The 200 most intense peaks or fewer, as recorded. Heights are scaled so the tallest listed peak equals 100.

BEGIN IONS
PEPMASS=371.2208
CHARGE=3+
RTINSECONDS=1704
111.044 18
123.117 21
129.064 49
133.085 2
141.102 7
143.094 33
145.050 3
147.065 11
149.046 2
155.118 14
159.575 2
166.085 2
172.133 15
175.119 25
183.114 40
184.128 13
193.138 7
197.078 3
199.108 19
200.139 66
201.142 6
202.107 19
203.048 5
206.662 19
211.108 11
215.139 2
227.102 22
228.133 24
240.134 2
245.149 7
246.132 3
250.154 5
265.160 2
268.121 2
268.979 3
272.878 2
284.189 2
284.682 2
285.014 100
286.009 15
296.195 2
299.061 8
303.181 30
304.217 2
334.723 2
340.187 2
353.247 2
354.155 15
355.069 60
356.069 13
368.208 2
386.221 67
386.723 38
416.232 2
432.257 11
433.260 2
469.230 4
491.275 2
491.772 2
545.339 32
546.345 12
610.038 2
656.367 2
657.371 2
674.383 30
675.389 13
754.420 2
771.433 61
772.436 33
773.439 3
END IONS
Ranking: {"LNIPEIEKR": "99%"}
Mods: none; Chemical formula: C49H86N14O15; Theoretical neutral mass: 1110.6397 Da; Cleavages seen: 6 of 8; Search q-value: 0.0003; Source protein: Fe-S cluster assembly protein SufB (sufB, A0A5C0XPR0); Location: 114-122; Taxon: Pyrococcus furiosus; Residues the ladder does not order: L1-N2, E7-K8
Annotated peaks: 175.119 = y1 | 200.139 = a2 | 201.142 = a2 isotope | 211.108 = b2-17 | 228.133 = b2 | 340.187 = internal IPE | 386.221 = y6^2+ | 386.723 = y6^2+ isotope | 432.257 = y3 | 433.260 = y3 isotope | 469.230 = internal PEIE | 491.275 = y8-17^2+ | 491.772 = y8-17^2+ isotope | 545.339 = y4 | 546.345 = y4 isotope | 656.367 = y5-18 | 674.383 = y5 | 675.389 = y5 isotope | 771.433 = y6 | 772.436 = y6 isotope | 773.439 = y6 2nd isotope

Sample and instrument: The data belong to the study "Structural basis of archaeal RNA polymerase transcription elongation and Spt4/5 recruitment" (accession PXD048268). The sample was prepared from Pyrococcus furiosus. Structure-function study of archaeal RNA polymerase and Spt4/5 in Pyrococcus furiosus. Affinity purification-mass spectrometry compared His-tagged RNA polymerase (rpoD-tagged strain) pulldowns with a His-tag-only control strain to identify interacting proteins, four replicates each. Proteins were digested with trypsin. The instrument used was Q Exactive HF.